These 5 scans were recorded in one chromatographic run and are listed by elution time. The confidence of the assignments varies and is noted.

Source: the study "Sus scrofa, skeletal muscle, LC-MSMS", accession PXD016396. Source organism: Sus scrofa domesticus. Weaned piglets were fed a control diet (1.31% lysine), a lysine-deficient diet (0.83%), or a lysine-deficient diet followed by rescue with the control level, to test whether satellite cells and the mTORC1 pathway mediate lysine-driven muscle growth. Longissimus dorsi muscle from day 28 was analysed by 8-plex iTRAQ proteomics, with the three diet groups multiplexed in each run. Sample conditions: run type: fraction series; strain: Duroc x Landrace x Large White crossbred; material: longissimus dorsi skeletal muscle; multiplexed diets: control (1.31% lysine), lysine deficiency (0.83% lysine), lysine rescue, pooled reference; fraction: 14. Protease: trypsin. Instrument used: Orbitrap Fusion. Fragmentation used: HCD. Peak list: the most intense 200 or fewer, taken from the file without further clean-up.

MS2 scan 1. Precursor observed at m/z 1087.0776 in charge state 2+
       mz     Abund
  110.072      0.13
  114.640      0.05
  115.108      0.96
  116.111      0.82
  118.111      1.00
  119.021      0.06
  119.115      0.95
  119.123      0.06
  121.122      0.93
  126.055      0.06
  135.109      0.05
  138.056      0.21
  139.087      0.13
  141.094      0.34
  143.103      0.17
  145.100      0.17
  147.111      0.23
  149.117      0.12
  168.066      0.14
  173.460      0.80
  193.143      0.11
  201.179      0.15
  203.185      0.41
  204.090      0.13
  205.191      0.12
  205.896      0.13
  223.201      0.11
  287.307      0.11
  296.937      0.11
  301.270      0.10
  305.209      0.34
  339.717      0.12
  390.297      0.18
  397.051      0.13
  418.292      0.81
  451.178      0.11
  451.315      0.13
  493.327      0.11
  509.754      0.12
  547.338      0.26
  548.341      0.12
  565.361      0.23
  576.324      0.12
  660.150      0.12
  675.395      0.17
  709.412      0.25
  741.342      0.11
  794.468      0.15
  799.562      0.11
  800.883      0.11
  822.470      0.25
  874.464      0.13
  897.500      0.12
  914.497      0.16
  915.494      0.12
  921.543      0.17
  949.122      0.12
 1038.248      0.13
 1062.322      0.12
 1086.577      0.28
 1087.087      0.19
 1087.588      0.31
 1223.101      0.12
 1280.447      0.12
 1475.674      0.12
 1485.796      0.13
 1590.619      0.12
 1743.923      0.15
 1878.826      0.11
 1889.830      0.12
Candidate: [iTRAQ8plex]-IEQFVYSSPHDNK[iTRAQ8plex] picked at isotope +1
Certainty: 0.99
Next best: none
Monoisotopic mass: 2171.1472 Da; Bonds covered: 8 of 12
Matched peaks:
118.111  reporter ion
115.108  reporter ion
119.115  reporter ion
121.122  reporter ion
116.111  reporter ion
418.292  b1
305.209  intact tag
1087.588  precursor 2+ M+2
1086.577  precursor 2+
547.338  b2
822.470  b4
565.361  y2
1087.087  precursor 2+ M+1
390.297  a1
921.543  b5
675.395  b3
914.497  y5
794.468  a4
110.072  imm. H
451.315  y1
548.341  b2 M+1
915.494  y5 M+1

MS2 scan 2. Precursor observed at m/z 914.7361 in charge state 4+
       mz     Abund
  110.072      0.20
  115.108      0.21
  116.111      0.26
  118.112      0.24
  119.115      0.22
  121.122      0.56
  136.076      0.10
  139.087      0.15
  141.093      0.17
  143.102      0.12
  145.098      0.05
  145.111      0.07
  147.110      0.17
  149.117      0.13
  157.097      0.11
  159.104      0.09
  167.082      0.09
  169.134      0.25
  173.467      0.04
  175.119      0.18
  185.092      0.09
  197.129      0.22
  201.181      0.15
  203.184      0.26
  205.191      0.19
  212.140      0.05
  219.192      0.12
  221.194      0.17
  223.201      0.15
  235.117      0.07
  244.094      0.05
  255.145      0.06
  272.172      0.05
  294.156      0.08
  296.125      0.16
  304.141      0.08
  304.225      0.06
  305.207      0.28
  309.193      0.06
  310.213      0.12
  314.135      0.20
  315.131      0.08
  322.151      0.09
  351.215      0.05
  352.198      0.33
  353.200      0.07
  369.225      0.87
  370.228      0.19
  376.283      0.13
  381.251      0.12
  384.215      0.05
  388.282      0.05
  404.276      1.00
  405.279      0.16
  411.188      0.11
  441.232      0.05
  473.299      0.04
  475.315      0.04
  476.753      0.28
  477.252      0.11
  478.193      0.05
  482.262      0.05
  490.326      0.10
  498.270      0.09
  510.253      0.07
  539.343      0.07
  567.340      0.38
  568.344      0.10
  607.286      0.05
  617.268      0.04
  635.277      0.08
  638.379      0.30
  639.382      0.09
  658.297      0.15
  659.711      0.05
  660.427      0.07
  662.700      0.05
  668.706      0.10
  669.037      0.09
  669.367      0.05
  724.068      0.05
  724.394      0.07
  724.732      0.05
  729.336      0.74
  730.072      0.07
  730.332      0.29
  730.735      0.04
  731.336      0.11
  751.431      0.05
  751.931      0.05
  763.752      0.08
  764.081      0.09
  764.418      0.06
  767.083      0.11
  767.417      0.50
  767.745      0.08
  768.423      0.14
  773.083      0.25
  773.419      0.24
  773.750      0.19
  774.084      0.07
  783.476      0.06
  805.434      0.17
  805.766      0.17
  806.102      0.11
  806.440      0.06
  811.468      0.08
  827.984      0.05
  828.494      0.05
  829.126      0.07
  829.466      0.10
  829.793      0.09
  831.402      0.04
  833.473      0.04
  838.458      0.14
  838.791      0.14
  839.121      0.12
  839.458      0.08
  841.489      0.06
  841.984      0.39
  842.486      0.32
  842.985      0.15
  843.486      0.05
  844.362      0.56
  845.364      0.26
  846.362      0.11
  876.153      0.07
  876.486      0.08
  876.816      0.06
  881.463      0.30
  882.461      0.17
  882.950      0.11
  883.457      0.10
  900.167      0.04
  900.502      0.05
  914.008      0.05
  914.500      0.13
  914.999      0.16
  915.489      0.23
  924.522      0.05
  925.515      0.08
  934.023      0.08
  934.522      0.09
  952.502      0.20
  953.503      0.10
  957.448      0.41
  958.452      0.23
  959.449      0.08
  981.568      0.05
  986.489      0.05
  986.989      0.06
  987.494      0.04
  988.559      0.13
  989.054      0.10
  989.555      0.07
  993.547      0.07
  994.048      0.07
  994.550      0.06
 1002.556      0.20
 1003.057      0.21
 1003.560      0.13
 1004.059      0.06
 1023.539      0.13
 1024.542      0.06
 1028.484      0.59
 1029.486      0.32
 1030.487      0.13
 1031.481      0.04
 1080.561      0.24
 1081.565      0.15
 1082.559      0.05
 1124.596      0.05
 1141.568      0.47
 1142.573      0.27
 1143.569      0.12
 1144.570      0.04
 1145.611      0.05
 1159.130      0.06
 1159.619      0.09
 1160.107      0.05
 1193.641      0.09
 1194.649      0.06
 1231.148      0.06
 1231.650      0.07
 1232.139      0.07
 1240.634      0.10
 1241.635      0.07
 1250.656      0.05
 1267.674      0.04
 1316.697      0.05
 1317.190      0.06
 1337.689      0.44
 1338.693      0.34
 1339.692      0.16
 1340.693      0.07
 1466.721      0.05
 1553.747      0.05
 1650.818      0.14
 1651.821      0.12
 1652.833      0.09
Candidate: [iTRAQ8plex]-VYAENAAGIGK[iTRAQ8plex]PSHPSEPVLAIDAC[Carbamidomethyl]EPPR picked at isotope +2
Certainty: 0.99
Next best: none
Monoisotopic mass: 3652.9133 Da; Bonds covered: 27 of 28
Matched peaks:
404.276  b1
369.225  y3
729.336  y6
1028.484  y9
844.362  y7
121.122  reporter ion
767.417  b4
1141.568  y10
1337.689  y12
957.448  y8
841.984  b11 2+
567.340  b2
1338.693  y12 M+1
352.198  y3-NH3
1029.486  y9 M+1
842.486  b11 2+ M+1
881.463  b5
638.379  b3
730.332  y6 M+1
1142.573  y10 M+1
116.111  reporter ion
845.364  y7 M+1
773.083  b17 3+
169.134  PV-CO internal
1080.561  b8
773.419  b17 3+ M+1
118.112  reporter ion
958.452  y8 M+1
197.129  PV internal
119.115  reporter ion
115.108  reporter ion
1003.057  b14 2+ M+1
314.135  PSE internal
1002.556  b14 2+
952.502  b6
110.072  imm. H
370.228  y3 M+1
773.750  b17 3+ M+2
175.119  y1
882.461  b5 M+1
805.434  b18 3+
805.766  b18 3+ M+1
405.279  b1 M+1
1339.692  y12 M+2
296.125  PSE-H2O internal
842.985  b11 2+ M+2
1081.565  b8 M+1
658.297  y5
838.791  b19 3+ M+1
838.458  b19 3+
768.423  b4 M+1
1650.818  y15
1023.539  b7
1030.487  y9 M+2
1003.560  b14 2+ M+2
376.283  a1
310.213  PVL internal
1651.821  y15 M+1
381.251  PVLA internal
839.121  b19 3+ M+2
1143.569  y10 M+2
411.188  PSEP internal
806.102  b18 3+ M+2
157.097  PS-CO internal
846.362  y7 M+2
731.336  y6 M+2
1240.634  y11
953.503  b6 M+1
490.326  GK[iTRAQ8plex] internal
136.076  imm. Y
568.344  b2 M+1
883.457  b5 M+2
668.706  b14 3+
1193.641  b9
639.382  b3 M+1
167.082  PS-H2O internal
1652.833  y15 M+2
322.151  PSH internal
498.270  y4
185.092  PS internal
669.037  b14 3+ M+1
934.522  b13 2+ M+1
315.131  AEN internal
934.023  b13 2+
959.449  y8 M+2
304.141  PSH-H2O internal
876.486  b20 3+ M+1
635.277  PSHPSE internal
839.458  b19 3+ M+3
925.515  b13-NH3 2+
774.084  b17 3+ M+3
1340.693  y12 M+3
235.117  HP internal
994.048  b14-H2O 2+ M+1
1241.635  y11 M+1
510.253  PSEPV internal
876.153  b20 3+
993.547  b14-H2O 2+
730.072  b16 3+
353.200  y3-NH3 M+1
539.343  a2
1231.650  y20 2+ M+1
1194.649  b9 M+1
876.816  b20 3+ M+2
1159.130  b17 2+
1231.148  y20 2+
1004.059  b14 2+ M+3
1024.542  b7 M+1
994.550  b14-H2O 2+ M+2
986.989  y18 2+ M+1
255.145  y2-NH3
806.440  b18 3+ M+3
1466.721  y13
1553.747  y14
986.489  y18 2+
669.367  b14 3+ M+2
843.486  b11 2+ M+3
351.215  y3-H2O
272.172  y2
478.193  YAEN internal
1250.656  b10
244.094  EN internal
1144.570  y10 M+3
987.494  y18 2+ M+2
833.473  b11-NH3 2+

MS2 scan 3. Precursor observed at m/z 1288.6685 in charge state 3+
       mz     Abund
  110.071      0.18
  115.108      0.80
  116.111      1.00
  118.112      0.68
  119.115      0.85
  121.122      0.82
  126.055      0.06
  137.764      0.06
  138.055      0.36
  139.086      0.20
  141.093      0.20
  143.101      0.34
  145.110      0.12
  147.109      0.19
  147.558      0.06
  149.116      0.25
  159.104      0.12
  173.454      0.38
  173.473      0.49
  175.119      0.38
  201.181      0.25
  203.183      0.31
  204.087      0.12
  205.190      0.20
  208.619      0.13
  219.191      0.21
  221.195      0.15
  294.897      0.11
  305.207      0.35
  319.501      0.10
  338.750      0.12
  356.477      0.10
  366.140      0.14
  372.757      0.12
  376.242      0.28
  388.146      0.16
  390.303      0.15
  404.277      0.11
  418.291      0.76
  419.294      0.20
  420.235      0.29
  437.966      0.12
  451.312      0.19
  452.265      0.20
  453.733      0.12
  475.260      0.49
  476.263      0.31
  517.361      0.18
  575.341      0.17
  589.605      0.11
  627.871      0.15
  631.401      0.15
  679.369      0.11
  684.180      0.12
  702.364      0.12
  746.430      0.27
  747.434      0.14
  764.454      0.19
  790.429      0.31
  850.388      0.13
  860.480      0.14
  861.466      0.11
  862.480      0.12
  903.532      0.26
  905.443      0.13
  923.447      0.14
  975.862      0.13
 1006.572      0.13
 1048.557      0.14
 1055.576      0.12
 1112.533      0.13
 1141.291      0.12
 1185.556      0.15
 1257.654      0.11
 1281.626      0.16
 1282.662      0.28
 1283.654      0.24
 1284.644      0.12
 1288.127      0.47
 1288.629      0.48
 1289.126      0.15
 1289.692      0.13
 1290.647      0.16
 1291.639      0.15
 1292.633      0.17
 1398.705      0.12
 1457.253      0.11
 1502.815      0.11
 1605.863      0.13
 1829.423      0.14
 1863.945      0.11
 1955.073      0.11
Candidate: [iTRAQ8plex]-AAQSQLSQGDLVVAIDGVNTDTMTHLEAQNK[iTRAQ8plex] picked at isotope +1
Certainty: 0.80
Next best: [iTRAQ8plex]-AAQSQLSQGDLVVAIDGVN[Deamidated]TDTMTHLEAQNK[iTRAQ8plex] - 0.05
Deamidation and a 13C precursor both add about 1 Da.
Matched peaks for the first candidate:
116.111  reporter ion
119.115  reporter ion
121.122  reporter ion
115.108  reporter ion
118.112  reporter ion
305.207  intact tag
790.429  b5
376.242  b1
1282.662  precursor-NH3 3+
903.532  b6
764.454  y4
451.312  y1
110.071  imm. H
575.341  b3
1290.647  b10
1006.572  y6
1502.815  b12
679.369  y9-H2O 2+

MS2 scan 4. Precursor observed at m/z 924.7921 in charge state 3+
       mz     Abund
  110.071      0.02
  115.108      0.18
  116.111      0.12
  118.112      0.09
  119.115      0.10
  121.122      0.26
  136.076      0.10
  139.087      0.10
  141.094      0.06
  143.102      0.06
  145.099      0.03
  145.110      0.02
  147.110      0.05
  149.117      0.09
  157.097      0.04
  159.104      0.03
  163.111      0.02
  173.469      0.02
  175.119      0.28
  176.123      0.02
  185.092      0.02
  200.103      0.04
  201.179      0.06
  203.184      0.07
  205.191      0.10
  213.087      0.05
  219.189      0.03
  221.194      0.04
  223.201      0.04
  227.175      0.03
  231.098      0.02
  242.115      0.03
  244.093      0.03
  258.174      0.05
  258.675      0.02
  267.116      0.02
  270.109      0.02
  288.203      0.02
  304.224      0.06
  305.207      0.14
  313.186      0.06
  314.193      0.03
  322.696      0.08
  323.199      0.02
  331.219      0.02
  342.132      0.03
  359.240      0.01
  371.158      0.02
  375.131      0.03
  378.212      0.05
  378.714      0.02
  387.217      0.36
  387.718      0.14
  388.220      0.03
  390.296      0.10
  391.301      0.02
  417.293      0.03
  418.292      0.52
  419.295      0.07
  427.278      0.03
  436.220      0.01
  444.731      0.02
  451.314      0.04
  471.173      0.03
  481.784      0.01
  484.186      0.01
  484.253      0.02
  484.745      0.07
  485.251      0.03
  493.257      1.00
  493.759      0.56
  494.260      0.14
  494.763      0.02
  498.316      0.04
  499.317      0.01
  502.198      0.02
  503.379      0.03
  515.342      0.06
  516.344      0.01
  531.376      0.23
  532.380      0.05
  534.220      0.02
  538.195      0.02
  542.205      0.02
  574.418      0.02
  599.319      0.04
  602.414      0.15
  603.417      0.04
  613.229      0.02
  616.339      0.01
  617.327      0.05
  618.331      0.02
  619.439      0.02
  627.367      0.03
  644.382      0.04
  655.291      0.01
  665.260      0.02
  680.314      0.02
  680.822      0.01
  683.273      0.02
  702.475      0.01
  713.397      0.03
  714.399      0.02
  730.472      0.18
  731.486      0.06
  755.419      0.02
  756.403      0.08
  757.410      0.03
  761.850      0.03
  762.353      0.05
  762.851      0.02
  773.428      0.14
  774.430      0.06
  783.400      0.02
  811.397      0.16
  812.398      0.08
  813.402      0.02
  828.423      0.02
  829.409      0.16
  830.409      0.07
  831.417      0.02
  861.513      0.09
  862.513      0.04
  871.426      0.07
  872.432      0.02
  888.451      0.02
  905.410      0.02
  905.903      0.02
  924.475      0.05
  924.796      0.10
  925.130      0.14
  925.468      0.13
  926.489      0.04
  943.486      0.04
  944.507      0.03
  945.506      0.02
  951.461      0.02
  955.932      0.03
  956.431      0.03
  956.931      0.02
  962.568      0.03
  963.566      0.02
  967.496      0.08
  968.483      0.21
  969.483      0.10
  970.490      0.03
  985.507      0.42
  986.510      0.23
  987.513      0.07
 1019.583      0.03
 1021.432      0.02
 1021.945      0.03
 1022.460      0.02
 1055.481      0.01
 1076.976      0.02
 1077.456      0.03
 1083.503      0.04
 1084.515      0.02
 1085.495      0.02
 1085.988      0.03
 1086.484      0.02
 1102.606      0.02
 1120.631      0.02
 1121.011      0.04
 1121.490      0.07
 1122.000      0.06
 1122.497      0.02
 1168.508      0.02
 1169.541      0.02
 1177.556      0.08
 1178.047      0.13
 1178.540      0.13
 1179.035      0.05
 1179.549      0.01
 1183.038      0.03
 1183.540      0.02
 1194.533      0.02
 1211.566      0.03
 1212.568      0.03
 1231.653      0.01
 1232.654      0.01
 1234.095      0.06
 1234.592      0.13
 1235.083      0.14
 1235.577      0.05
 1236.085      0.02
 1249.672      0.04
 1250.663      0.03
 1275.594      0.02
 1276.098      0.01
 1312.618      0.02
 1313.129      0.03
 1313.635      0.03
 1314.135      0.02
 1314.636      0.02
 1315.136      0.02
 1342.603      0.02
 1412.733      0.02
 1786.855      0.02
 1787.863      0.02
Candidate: [iTRAQ8plex]-ILAQMTGTEYMQDPDEEALRR picked at isotope +1
Certainty: 0.99
Next best: none
Monoisotopic mass: 2770.3573 Da; Bonds covered: 17 of 20
Matched peaks:
493.257  y8 2+
493.759  y8 2+ M+1
418.292  b1
985.507  y8
387.217  y6 2+
175.119  y1
121.122  reporter ion
986.510  y8 M+1
531.376  b2
968.483  y8-NH3
115.108  reporter ion
730.472  b4
602.414  b3
494.260  y8 2+ M+2
773.428  y6
387.718  y6 2+ M+1
116.111  reporter ion
136.076  imm. Y
390.296  a1
969.483  y8-NH3 M+1
119.115  reporter ion
118.112  reporter ion
861.513  b5
756.403  y6-NH3
1177.556  y20 2+
967.496  y8-H2O
322.696  y5 2+
484.745  y8-NH3 2+
419.295  b1 M+1
871.426  y7-NH3
987.513  y8 M+2
313.186  LAQ internal
774.430  y6 M+1
515.342  y4
213.087  DP internal
532.380  b2 M+1
258.174  y4 2+
762.353  y12 2+ M+1
378.212  y6-H2O 2+
1249.672  b9
200.103  AQ internal
1083.503  y9-NH3
498.316  y4-NH3
1121.011  y19 2+
644.382  y5
603.417  b3 M+1
862.513  b5 M+1
761.850  y12 2+
388.220  y6 2+ M+2
503.379  a2
1212.568  y10-NH3 M+1
627.367  y5-NH3
342.132  PDE internal
485.251  y8-NH3 2+ M+1
244.093  QD internal
962.568  b6
1019.583  b7
1211.566  y10-NH3
970.490  y8-NH3 M+2
427.278  y3-NH3
471.173  PDEE internal
955.932  y16 2+
956.431  y16 2+ M+1
1085.988  y18 2+ M+1
757.410  y6-NH3 M+1
375.131  MQD internal
905.410  y15 2+
378.714  y6-H2O 2+ M+1
1076.976  y18-NH3 2+
755.419  y6-H2O
323.199  y5 2+ M+1
185.092  DP-CO internal
762.851  y12 2+ M+2
176.123  y1 M+1
872.432  y7-NH3 M+1
538.195  YMQD internal
1084.515  y9-NH3 M+1
1086.484  y18 2+ M+2
888.451  y7
963.566  b6 M+1
484.253  y8-H2O 2+
1787.863  b13 M+1
680.314  y11 2+
444.731  y7 2+
956.931  y16 2+ M+2
231.098  TE internal
1120.631  b8
1085.495  y18 2+
574.418  a3
258.675  y4 2+ M+1
1412.733  b10
494.763  y8 2+ M+3
1786.855  b13
1102.606  b8-H2O
1342.603  y11-NH3
391.301  a1 M+1
331.219  y2
655.291  PDEEAL internal
436.220  y7-NH3 2+
680.822  y11 2+ M+1
1231.653  b9-H2O
516.344  y4 M+1
1232.654  b9-H2O M+1
499.317  y4-NH3 M+1

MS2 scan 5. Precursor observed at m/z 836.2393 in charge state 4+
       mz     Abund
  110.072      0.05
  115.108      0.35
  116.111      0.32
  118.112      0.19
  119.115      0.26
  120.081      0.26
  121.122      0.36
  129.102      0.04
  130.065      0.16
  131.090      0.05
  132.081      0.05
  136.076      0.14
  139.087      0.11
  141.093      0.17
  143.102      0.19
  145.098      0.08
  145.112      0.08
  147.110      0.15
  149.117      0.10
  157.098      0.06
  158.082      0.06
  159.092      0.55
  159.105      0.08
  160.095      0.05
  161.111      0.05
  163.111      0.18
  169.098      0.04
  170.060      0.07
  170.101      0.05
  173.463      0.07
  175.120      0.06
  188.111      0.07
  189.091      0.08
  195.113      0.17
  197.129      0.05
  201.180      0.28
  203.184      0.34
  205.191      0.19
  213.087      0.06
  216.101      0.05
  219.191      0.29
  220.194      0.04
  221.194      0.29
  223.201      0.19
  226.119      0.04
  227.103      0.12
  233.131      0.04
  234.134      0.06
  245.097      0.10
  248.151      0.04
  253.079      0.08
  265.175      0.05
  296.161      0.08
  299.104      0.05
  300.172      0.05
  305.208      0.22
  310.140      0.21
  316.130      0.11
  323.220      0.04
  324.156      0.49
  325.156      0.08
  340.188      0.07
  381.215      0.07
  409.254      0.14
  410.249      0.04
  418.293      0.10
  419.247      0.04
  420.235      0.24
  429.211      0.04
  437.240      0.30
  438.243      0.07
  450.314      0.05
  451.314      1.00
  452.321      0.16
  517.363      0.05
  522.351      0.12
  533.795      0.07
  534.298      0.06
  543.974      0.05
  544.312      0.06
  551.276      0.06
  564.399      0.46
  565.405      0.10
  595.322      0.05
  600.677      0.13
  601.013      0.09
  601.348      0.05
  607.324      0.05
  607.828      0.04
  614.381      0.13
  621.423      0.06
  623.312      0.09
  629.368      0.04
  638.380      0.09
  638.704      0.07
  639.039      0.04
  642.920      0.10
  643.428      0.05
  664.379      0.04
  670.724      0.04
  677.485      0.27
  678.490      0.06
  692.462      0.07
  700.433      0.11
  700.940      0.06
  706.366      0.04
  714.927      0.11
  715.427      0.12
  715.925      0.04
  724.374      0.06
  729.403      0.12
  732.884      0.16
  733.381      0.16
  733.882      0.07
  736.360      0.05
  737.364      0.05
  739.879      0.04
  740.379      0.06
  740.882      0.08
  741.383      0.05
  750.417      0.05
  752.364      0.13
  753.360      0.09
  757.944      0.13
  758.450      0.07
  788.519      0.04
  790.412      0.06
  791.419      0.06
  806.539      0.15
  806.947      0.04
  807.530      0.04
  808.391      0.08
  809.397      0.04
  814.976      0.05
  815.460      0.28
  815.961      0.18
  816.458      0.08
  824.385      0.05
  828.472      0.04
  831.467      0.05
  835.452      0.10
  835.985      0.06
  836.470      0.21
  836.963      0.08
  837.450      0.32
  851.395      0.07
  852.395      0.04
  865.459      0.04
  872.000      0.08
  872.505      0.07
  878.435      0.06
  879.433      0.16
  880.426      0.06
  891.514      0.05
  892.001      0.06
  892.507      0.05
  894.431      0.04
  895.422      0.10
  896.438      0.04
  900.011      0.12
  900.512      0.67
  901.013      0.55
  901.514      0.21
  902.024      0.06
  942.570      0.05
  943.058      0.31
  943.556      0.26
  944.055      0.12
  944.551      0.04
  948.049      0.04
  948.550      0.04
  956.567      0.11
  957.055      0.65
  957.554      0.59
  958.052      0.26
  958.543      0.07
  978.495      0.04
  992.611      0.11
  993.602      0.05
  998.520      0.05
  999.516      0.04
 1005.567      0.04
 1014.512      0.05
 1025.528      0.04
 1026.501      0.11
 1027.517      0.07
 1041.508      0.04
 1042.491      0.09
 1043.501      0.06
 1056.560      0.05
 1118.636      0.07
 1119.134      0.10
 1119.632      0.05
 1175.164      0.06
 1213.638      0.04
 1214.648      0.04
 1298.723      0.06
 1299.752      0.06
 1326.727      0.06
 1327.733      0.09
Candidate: [iTRAQ8plex]-K[iTRAQ8plex]K[iTRAQ8plex]DDDDLGIPPEIWELLK[iTRAQ8plex] picked at isotope +1
Certainty: 0.99
Next best: none
Monoisotopic mass: 3339.9365 Da; Bonds covered: 14 of 17
Matched peaks:
451.314  y1
900.512  b8 2+
957.055  b9 2+
957.554  b9 2+ M+1
901.013  b8 2+ M+1
159.092  imm. W
324.156  PPE internal
564.399  y2
121.122  reporter ion
115.108  reporter ion
116.111  reporter ion
437.240  IPPE internal
815.460  b6 2+
677.485  y3
119.115  reporter ion
958.052  b9 2+ M+2
901.514  b8 2+ M+2
118.112  reporter ion
815.961  b6 2+ M+1
452.321  y1 M+1
806.539  y4
757.944  b5 2+
600.677  b8 3+
715.427  y9 2+ M+1
714.927  y9 2+
992.611  y5
700.433  b4 2+
565.405  y2 M+1
642.920  b3 2+
1119.134  b12 2+ M+1
638.380  b9 3+
601.013  b8 3+ M+1
623.312  PPEIW internal
872.000  b7 2+
325.156  PPE internal M+1
816.458  b6 2+ M+2
758.450  b5 2+ M+1
438.243  IPPE internal M+1
1118.636  b12 2+
872.505  b7 2+ M+1
340.188  PEI internal
892.001  b8-NH3 2+
678.490  y3 M+1
544.312  b6 3+ M+1
835.985  precursor 4+
902.024  b8 2+ M+3
700.940  b4 2+ M+1
1175.164  b13 2+
891.514  b8-H2O 2+
601.348  b8 3+ M+2
543.974  b6 3+
892.507  b8-NH3 2+ M+1
1119.632  b12 2+ M+2
160.095  imm. W M+1
948.550  b9-H2O 2+ M+1
788.519  y4-H2O
429.211  EIW internal
948.049  b9-H2O 2+
1005.567  b10 2+
806.947  b6-NH3 2+
670.724  b10 3+
715.925  y9 2+ M+2